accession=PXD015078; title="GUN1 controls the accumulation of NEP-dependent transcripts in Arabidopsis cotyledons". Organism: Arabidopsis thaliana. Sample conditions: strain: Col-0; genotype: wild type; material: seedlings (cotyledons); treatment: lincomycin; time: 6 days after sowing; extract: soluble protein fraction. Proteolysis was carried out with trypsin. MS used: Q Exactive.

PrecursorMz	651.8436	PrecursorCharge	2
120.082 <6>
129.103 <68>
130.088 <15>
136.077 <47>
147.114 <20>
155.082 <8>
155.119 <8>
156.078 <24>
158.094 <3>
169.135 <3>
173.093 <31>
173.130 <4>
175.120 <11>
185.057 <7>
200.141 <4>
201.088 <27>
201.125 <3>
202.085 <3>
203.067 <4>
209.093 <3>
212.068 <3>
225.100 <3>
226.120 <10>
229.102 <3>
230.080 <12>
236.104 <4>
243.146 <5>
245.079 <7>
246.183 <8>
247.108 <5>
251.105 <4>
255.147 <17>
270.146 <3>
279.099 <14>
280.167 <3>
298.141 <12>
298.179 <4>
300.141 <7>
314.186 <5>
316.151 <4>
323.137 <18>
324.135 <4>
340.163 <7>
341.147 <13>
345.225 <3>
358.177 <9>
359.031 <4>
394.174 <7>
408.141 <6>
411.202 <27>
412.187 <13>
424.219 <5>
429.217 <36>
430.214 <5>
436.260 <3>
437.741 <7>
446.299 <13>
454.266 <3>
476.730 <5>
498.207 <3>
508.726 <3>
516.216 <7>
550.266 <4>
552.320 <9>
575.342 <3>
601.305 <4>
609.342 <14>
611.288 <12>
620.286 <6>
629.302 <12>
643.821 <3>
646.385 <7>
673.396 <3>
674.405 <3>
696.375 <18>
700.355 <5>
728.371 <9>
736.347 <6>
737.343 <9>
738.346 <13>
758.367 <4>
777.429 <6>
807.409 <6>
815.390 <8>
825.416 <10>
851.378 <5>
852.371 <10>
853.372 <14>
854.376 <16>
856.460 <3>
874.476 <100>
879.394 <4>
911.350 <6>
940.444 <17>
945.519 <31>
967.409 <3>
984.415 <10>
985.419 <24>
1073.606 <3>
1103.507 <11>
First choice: DNKAPMAESLVK - almost certain
Mods: none | Formula: C55H95N15O19S | Calculated monoisotopic mass: 1301.6649 Da | Precursor error: +5.9 ppm | Matched intensity: 41% | Bond coverage: 9 of 11
Fragment matches:
874.48  y8
129.10  y1-18
429.22  b4
945.52  y9
411.20  b4-18
147.11  y1
130.09  y1-17
446.30  y4
412.19  b4-17
341.15  b3-17
230.08  b2
629.30  internal-PMAESL
358.18  b3
246.18  y2
300.14  internal-APM
646.39  y6
516.22  internal-PMAES
437.74  y8(2+)
340.16  b3-18
777.43  y7
314.19  internal-NKA
212.07  b2-18
856.46  y8-18
202.09  a2
575.34  y5
1073.61  y10